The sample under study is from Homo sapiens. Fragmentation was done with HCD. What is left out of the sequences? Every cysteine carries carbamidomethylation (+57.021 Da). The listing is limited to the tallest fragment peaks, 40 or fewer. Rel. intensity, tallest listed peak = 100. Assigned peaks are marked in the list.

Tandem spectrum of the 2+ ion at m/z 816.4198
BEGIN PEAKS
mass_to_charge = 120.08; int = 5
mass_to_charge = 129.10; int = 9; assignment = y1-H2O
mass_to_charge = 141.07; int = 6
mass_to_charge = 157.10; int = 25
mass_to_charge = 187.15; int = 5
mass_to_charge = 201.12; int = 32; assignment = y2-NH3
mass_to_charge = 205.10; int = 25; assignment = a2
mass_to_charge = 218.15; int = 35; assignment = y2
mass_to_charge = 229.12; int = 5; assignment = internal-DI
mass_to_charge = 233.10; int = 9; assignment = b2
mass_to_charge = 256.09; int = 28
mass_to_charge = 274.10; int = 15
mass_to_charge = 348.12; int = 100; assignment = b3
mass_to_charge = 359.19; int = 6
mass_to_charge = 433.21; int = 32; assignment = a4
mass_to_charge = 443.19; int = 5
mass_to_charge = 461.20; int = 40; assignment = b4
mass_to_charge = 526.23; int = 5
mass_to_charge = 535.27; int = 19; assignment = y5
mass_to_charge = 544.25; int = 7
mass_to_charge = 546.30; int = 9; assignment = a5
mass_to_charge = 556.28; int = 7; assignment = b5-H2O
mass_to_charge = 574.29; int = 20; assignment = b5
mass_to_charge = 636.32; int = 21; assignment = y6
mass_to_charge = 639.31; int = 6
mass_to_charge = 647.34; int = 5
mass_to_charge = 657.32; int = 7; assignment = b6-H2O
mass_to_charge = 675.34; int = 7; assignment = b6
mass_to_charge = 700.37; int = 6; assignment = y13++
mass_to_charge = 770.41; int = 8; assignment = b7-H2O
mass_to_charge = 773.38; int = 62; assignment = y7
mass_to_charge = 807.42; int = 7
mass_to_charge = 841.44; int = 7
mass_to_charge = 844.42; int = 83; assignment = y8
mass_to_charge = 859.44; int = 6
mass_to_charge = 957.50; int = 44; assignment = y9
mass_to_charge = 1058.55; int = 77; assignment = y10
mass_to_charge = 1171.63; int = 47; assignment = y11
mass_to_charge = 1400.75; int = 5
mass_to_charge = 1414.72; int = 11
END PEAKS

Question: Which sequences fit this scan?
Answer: TMDILTLAHTSTEAK
ID confidence: firm
Lower-ranked matches: n/a

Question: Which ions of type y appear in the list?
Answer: y2, y5, y6, y7, y8, y9, y10, y11 and y13.

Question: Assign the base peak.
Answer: What appears at m/z 348.12 is b3, namely the first 3 residues (TMD), charge 1+.

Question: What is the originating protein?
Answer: Mucin-20 (MUC20, Q8N307), residues 156 to 170.

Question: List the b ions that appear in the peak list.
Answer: b2, b3, b4, b5 and b6.